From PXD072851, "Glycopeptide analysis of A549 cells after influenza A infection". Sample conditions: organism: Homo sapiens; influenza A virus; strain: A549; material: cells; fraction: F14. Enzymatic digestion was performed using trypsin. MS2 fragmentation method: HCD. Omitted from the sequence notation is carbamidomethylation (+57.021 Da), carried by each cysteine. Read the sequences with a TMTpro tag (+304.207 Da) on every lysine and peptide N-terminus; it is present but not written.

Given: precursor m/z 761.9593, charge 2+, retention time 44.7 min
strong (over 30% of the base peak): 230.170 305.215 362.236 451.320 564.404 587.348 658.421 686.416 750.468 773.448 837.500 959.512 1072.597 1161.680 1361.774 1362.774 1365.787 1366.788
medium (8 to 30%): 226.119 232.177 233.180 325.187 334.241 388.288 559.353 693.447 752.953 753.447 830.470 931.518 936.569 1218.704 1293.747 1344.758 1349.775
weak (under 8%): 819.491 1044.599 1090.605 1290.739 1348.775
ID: GPQVSGELK, probability 99%
PTMs: only the fixed ones
Formula: C55[13C]14H117N13[15N]4O20
Monoisotopic mass: 1521.9012 Da
Cleavages seen: 7 of 8
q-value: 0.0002
Taxon: Homo sapiens
Explained peaks: {"y5": 837.500, "b1": 362.236, "b3": 587.348, "y1": 451.320, "b4": 686.416, "b7": 959.512, "y2": 564.404, "y4": 750.468, "y8": 1161.680, "cleaved tag": 305.215, "a4": 658.421, "b5": 773.448, "b8": 1072.597, "y6": 936.569, "a3": 559.353, "internal-PQ": 226.119, "y3": 693.447, "b6": 830.470, "a7": 931.518, "internal-PQV": 325.187, "a1": 334.241, "precursor-NH3 2+": 753.447, "precursor-H2O 2+": 752.953, "y5-H2O": 819.491, "a8": 1044.599}